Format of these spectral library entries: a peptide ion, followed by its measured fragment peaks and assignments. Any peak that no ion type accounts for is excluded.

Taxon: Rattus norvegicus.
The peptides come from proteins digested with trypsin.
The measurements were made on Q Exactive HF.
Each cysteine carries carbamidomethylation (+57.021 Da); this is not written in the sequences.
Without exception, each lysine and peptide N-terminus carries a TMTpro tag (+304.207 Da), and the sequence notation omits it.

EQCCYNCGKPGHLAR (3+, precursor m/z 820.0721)
-----
#1 175.1189/100 <y1>
#2 246.1562/34 <y2>
#3 305.2144/36 <whole tag>
#4 359.2401/30 <y3>
#5 434.2569/73 <b1>
#6 496.2994/29 <y4>
#7 553.3209/20 <y5>
#8 562.3149/33 <b2>
#9 633.3463/31 <y6-17>
#10 722.3467/30 <b3>
#11 882.3738/29 <b4>
#12 1045.4407/25 <b5>
#13 1159.4821/32 <b6>
#14 1299.7262/37 <y9>
#15 1376.5381/16 <b8>
#16 1413.7708/76 <y10>
#17 1736.8652/41 <y12>
#18 1780.8420/24 <a9>
#19 1808.8368/94 <b9>
#20 1896.8911/47 <y13>
#21 2007.9283/33 <y14-17>
#22 2024.9526/76 <y14>
#23 2099.9714/40 <b12>
-----
Est. probability: 99%

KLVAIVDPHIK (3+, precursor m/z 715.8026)
-----
#1 110.0712/23 <immonium H>
#2 207.1239/5 <int(PH-28)>
#3 235.1187/20 <int(PH)>
#4 305.2143/17 <whole tag>
#5 451.3196/59 <y1>
#6 564.4037/44 <y2>
#7 639.3995/25 <y9-18(2+)>
#8 701.4625/28 <y3>
#9 737.5157/7 <b1>
#10 798.5152/100 <y4>
#11 850.5998/12 <b2>
#12 913.5432/6 <y5>
#13 949.6687/21 <b3>
#14 1020.7055/42 <b4>
#15 1105.7954/6 <a5>
#16 1125.6860/13 <y7>
#17 1133.7896/30 <b5>
#18 1232.8575/14 <b6>
#19 1347.8850/87 <b7>
#20 1554.0007/5 <a9>
#21 1581.9891/21 <b9>
-----
Est. probability: 99%